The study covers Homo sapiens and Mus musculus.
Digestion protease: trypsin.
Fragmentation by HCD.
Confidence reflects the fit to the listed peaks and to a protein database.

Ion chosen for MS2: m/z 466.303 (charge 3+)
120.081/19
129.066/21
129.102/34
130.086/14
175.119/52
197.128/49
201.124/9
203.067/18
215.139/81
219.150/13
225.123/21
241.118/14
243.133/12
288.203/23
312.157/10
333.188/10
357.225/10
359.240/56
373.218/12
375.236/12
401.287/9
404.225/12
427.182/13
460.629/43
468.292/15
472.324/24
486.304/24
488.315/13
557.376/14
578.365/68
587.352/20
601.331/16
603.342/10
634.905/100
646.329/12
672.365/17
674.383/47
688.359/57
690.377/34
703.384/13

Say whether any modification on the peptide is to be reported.
Modifications to report: none.

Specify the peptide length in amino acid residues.
12 residues.

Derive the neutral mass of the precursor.
1395.887 Da, i.e. (m/z − 1.00728) × 3.

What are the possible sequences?
KIVRTEIGVLLR
Posterior probability: 99%
Alternative assignments: none in contention

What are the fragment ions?
175.119 (y1), 288.203 (y2), 357.225 (internal VRT), 401.287 (y3), 460.629 (precursor-NH3+++), 557.376 (y5), 578.365 (y10++), 634.905 (y11++)

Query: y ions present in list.
y1, y2, y3, y5, y10 and y11.

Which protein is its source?
Calcium/calmodulin-dependent protein kinase type IV (CAMK4, Q16566, Homo sapiens), residues 84 to 95; number of other genes with the same peptide: 1.